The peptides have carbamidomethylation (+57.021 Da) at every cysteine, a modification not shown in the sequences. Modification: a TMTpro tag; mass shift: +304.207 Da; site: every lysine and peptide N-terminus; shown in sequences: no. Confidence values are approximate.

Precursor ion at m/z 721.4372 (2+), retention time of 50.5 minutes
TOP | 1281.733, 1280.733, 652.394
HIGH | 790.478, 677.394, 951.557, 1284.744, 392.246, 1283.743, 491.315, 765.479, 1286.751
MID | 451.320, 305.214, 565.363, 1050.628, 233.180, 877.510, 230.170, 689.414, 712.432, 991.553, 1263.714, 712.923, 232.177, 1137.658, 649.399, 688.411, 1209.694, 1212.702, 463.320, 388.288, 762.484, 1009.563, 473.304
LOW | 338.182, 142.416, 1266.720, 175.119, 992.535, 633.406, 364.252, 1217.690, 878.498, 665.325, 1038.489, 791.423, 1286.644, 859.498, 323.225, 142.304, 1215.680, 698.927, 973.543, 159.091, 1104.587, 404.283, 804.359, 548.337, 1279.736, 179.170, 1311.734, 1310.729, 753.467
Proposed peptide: SVWISNK
Probability: 0.99
Molecular formula: C54[13C]14H110N12[15N]4O17 | Theoretical neutral mass: 1440.8586 Da | Precursor mass error: +0.9 ppm | Bonds covered: 6 of 6 | Source protein: Gamma-tubulin complex component 2 (Tubgcp2, Q921G8) | Protein positions: 657-663 | Organism: Mus musculus | Termini: one end was not made by the enzyme | Residues the ladder does not order: none
Peak identities:
  159.091 imm(W)
  305.214 whole tag
  364.252 a1
  392.246 b1
  451.320 y1
  463.320 a2
  473.304 b2-H2O
  491.315 b2
  548.337 y2-NH3
  565.363 y2
  649.399 a3
  652.394 y3
  677.394 b3
  712.432 prec-H2O++
  712.923 prec-NH3++
  762.484 a4
  765.479 y4
  790.478 b4
  859.498 b5-H2O
  877.510 b5
  951.557 y5
  973.543 b6-H2O
  991.553 b6
  1050.628 y6

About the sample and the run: Species: Mus musculus. Sample details: extract: streptavidin-enriched biotinylated proteins; fraction: fraction 11. Proteolytic enzyme: trypsin. Peptides were fragmented with HCD.